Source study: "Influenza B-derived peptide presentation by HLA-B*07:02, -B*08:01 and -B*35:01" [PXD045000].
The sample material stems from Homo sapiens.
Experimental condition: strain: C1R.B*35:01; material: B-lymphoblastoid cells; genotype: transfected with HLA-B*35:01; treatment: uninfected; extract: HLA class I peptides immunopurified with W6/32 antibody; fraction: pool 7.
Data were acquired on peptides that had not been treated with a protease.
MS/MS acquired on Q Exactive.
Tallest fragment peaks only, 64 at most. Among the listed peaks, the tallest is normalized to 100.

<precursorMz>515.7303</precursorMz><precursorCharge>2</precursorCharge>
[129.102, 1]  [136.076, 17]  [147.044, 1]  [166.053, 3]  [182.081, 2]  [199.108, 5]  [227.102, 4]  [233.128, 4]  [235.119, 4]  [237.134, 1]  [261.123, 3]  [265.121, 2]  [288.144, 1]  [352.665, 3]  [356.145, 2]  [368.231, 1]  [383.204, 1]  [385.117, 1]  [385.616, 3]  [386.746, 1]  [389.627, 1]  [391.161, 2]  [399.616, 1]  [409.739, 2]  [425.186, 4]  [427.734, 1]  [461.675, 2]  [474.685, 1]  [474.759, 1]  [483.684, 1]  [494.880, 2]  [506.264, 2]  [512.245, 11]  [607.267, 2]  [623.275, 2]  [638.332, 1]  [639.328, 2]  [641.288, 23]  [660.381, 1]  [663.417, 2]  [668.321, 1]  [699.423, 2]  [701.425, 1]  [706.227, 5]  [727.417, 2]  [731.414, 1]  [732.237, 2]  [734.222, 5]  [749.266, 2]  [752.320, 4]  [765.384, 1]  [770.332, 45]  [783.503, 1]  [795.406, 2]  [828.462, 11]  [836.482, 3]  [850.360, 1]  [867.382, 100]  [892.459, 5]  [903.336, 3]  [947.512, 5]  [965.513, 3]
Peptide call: YPEESRSY - confident
Formula: C45H63N11O17; Monoisotopic mass: 1029.4403 Da; Mass error: +5.5 ppm; Matched intensity: 69%; Cleavages seen: 5 of 7; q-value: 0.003; Taxon: Homo sapiens; Precursor neutral mass: 1029.446 Da; Order not fixed by the main ion series: S5-S7
Interpreted peaks: 136.08 = immonium Y, 182.08 = y1+, 199.11 = int PE-CO, 227.10 = int PE, 233.13 = a2+, 261.12 = b2+, 356.15 = int PEE, 425.19 = b7++, 512.25 = y4+, 623.28 = y5-H2O+, 641.29 = y5+, 752.32 = y6-H2O+, 770.33 = y6+, 850.36 = y7-NH3+, 867.38 = y7+